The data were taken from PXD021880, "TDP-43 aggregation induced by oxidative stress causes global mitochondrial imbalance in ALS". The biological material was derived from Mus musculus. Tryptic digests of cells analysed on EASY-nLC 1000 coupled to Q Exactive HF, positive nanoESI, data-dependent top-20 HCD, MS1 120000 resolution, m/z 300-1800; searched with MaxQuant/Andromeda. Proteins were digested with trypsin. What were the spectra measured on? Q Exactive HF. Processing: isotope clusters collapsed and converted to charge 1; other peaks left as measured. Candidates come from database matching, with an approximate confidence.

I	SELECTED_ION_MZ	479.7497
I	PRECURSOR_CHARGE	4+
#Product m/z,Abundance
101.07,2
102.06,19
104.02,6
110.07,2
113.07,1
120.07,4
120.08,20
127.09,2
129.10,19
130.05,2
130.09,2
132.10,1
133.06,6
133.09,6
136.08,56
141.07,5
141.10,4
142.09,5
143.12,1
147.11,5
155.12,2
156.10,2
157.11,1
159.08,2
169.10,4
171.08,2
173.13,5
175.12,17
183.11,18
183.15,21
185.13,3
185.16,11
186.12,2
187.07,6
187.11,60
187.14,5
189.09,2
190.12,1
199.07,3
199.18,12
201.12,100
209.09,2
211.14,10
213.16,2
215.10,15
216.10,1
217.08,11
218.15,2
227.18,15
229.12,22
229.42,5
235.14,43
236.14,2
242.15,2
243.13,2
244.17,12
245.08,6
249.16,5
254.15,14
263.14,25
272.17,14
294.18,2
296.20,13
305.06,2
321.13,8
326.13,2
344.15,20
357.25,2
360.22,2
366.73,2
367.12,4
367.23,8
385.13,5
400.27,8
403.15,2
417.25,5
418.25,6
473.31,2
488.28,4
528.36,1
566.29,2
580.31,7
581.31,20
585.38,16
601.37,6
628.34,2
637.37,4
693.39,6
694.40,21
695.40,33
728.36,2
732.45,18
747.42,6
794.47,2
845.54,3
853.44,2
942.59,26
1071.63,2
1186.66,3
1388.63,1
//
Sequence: DLDVEGTDEPIFGKKPR
Match probability: 0.99
Other possibilities: none
Mods: none | Chemical formula: C84H134N22O29 | Theoretical neutral mass: 1914.9687 Da | Intensity explained: 32% | Observed mass: 1914.970 Da | Residues whose order the peaks leave open: D1-L2, V4-T7
Annotated peaks: 175.12 (y1) | 272.17 (y2) | 400.27 (y3) | 528.36 (y4) | 585.38 (y5) | 732.45 (y6) | 366.73 (y6++) | 845.54 (y7) | 942.59 (y8) | 1071.63 (y9) | 1186.66 (y10) | 229.12 (b2) | 344.15 (b3) | 1388.63 (b13) | 157.11 (y1-H2O) | 326.13 (b3-H2O) | 201.12 (a2) | 403.15 (int(EGTD)) | 102.06 (imm(E)) | 120.08 (imm(F))